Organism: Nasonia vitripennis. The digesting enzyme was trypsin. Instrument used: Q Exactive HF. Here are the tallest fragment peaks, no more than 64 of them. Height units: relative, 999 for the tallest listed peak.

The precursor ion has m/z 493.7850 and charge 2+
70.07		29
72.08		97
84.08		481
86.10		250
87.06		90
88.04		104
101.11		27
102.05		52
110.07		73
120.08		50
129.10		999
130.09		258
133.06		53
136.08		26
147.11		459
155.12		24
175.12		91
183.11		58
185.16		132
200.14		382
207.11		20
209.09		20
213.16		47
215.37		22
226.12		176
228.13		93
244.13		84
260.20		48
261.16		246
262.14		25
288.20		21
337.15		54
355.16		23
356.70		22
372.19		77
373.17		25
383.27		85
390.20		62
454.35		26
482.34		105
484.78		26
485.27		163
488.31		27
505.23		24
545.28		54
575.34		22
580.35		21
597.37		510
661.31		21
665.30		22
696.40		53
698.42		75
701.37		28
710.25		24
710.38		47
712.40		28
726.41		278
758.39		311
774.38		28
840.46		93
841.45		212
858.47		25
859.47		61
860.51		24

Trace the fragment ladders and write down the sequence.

For precursor m/z 493.7850 and charge 2+: neutral mass 985.555 Da.

Starting from water plus a proton (19.018), the y series reads from the C-terminus:
y1 147.11: +128.09 = K
y2 261.16: +114.05 = N
y3 390.20: +129.04 = E
y4 505.23: +115.03 = D
Last y ion to MH+: 481.33 = a stretch that the mass alone does not identify

Stepping through the b ions from the N-terminus, beginning from a proton (1.007):
b(n) 383.27: +382.26 = a stretch that the mass alone does not identify
b(n) 482.34: +99.07 = V
b(n) 597.37: +115.03 = D
b(n) 726.41: +129.04 = E
b(n) 840.46: +114.05 = N
The last b ion falls 128.09 short of MH+ minus water, which corresponds to K

So far the sequence reads [382.26 Da]VDENK, with masses in place of the unread parts.

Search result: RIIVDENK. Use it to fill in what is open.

382.26: RII, 382.269 by calculation
Whole peptide: calculated 985.556 Da, measured 985.555.

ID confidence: 99%
Matched peaks: y1-H2O 129.10; b5 597.37; Imm-K-NH3 84.08; y1 147.11; b6 726.41; y1-NH3 130.09; Imm-L/I 86.10; y2 261.16; parent-NH3++ 485.27; b4 482.34; Imm-D 88.04; Imm-V 72.08; b7 840.46; Imm-N 87.06; b3 383.27; y2-NH3 244.13; y3-H2O 372.19; a6 698.42; y3 390.20; Imm-E 102.05; Imm-K 101.11; parent-H2O++ 484.78; a4 454.35; y3-NH3 373.17; y4 505.23; b5-NH3 580.35